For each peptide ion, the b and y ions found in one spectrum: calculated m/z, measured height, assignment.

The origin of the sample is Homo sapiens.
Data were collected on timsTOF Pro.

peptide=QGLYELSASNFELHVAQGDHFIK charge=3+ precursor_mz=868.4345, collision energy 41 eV
299.171 100 b3
407.265 6 y3
422.719 25 y7²⁺
462.235 50 b4
544.324 31 y4
576.301 22 y10²⁺
591.277 43 b5
632.844 24 y11²⁺
659.351 18 y5
697.365 26 y12²⁺
704.361 20 b6
716.373 40 y6
770.899 17 y13²⁺
791.393 7 b7
795.383 27 b14²⁺
844.431 33 y7
862.430 33 b8
871.436 41 y15²⁺
880.436 6 b16²⁺
906.955 26 y16²⁺
915.468 30 y8
944.465 48 b17²⁺
950.471 52 y17²⁺
1007.013 39 y18²⁺
1014.537 12 y9
1063.505 24 b10
1071.534 25 y19²⁺
1151.596 5 y10
1153.066 40 y20²⁺
1209.608 14 y21²⁺
1210.574 14 b11
1238.119 26 y22²⁺
1264.680 6 y11
1339.616 7 b12
1393.722 6 y12

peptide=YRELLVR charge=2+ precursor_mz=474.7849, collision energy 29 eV
274.187 52 y2
320.172 100 b2
449.214 51 b3
500.355 26 y4
562.298 75 b4
629.398 51 y5
675.382 67 b5

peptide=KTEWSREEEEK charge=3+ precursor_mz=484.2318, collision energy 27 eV
276.155 37 y2
453.712 42 y7²⁺
523.749 29 b8²⁺
546.751 75 y8²⁺
588.270 52 b9²⁺
611.273 89 y9²⁺
652.791 92 b10²⁺
661.797 100 y10²⁺
663.283 32 y5
819.384 31 y6
906.416 32 y7
1092.496 17 y8
1221.538 21 y9

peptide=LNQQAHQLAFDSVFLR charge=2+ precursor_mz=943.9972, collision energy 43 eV
288.203 73 y2
356.193 29 b3
435.271 59 y3
484.251 87 b4
534.340 13 y4
555.289 66 b5
621.372 67 y5
692.347 34 b6
736.399 41 y6
820.406 34 b7
883.467 13 y7
933.490 53 b8
954.504 45 y8
1004.527 12 b9
1067.588 39 y9
1195.647 100 y10
1266.623 13 b11
1332.706 12 y11
1403.743 31 y12

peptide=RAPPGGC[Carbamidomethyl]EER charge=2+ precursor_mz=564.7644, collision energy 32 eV
304.162 89 y2
479.272 52 b5
536.294 37 b6
707.278 89 y6
804.331 100 y7
825.367 84 b8
901.383 39 y8
972.420 39 y9

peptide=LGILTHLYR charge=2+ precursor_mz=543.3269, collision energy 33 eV
284.197 39 b3
338.182 18 y2
451.266 19 y3
588.325 48 y4
635.388 36 b6
689.373 81 y5
802.457 100 y6
911.535 9 b8
915.541 7 y7
972.562 16 y8

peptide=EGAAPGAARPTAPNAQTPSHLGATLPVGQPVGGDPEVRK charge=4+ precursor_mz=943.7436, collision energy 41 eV
258.108 29 b3
314.692 91 y5²⁺
329.146 56 b4
372.206 69 y6²⁺
402.282 52 y3
426.198 51 b5
429.227 55 y8²⁺
478.762 54 y9²⁺
527.288 80 y10²⁺
619.828 40 y12²⁺
628.378 46 y5
666.836 47 b15²⁺
717.889 33 y14²⁺
730.866 25 b16²⁺
743.405 27 y6
781.390 55 b17²⁺
781.395 55 b9
800.426 24 y7
824.954 45 y16²⁺
857.448 23 y8
888.984 100 y18²⁺
945.526 41 y19²⁺
956.516 43 y9
998.503 46 b21²⁺
1014.055 16 y20²⁺
1050.533 28 b12
1053.569 45 y10
1062.533 86 b23²⁺
1106.098 12 y22²⁺
1113.057 40 b24²⁺
1156.621 23 y23²⁺
1169.599 46 b25²⁺
1181.627 31 y11
1267.659 11 b27²⁺
1296.170 58 b28²⁺
1360.199 63 b29²⁺
1361.717 69 y27²⁺

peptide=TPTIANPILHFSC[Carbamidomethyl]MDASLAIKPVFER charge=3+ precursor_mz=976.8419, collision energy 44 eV
300.155 25 b3
413.239 60 b4
480.287 82 y8²⁺
484.277 68 b5
536.829 46 y9²⁺
580.345 16 y10²⁺
598.320 49 b6
603.338 57 b11²⁺
615.864 68 y11²⁺
646.854 36 b12²⁺
647.351 56 y5
695.372 19 b7
775.446 100 y6
808.456 41 b8
849.903 36 b15²⁺
885.421 44 b16²⁺
888.530 16 y7
921.540 8 b9
928.937 34 b17²⁺
935.963 22 y16²⁺
959.567 22 y8
1004.493 34 y17²⁺
1020.998 25 b19²⁺
1058.599 18 b10
1061.035 19 y18²⁺
1072.651 32 y9
1159.683 7 y10
1166.103 48 y20²⁺
1223.125 18 y21²⁺
1258.643 7 y22²⁺
1315.185 28 y23²⁺
1365.709 8 y24²⁺